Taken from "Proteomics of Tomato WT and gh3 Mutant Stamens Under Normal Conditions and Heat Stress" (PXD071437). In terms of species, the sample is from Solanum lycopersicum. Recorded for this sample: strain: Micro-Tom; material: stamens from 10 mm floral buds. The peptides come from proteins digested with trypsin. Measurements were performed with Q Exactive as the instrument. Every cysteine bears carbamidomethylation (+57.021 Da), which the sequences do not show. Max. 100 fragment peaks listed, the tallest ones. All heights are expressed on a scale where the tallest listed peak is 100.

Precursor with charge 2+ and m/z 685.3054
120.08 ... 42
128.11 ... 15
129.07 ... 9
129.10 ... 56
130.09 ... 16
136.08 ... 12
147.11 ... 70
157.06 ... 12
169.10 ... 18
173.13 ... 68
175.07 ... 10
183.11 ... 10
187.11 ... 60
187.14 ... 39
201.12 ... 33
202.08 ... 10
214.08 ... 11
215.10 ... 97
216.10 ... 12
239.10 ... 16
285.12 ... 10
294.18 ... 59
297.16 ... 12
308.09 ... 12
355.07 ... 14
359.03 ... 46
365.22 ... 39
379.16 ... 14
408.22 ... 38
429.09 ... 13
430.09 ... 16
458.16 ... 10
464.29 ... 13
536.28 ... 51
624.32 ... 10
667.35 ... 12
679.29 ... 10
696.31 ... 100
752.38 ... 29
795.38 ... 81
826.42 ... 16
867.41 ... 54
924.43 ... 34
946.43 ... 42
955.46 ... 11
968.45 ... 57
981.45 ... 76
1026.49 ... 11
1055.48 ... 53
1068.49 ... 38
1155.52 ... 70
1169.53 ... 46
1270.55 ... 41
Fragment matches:
- y1 +K, 147.11
- y2 +F, 294.18
- y3 +N, 408.22
- y5 +GA, 536.28
- y6 +C, 696.31
- y7 +V, 795.38
- y8 +E, 924.43
- y9 +G, 981.45
- y10 +S, 1068.49
- y11 +S, 1155.52
- y12 +D, 1270.55
- b2 +VD, 215.10
- y1-18, 129.10
- y1-17, 130.09
- y6-17, 679.29
- a2, 187.11
- GA internal, 129.07
- SS-18 internal, 157.06
- SS internal, 175.07
- imm(F), 120.08
Peptide matches:
- VDSSGEVCGANFK: 0.99
PTMs: only the fixed ones
Elemental formula: C56H88N16O22S
Mass error: -1.3 ppm
Intensity explained: 55%
Organism: Solanum lycopersicum
Precursor neutral mass: 1368.596 Da
Order not fixed by the main ion series: G9-A10
Probable second peptide in the scan: VTNSTDQCVAFK/2 at m/z 685.33, with b2 201.12, y3 365.22, y4 464.29, y6 752.38, y7 867.41, y8 968.45, y9 1055.48, y10 1169.53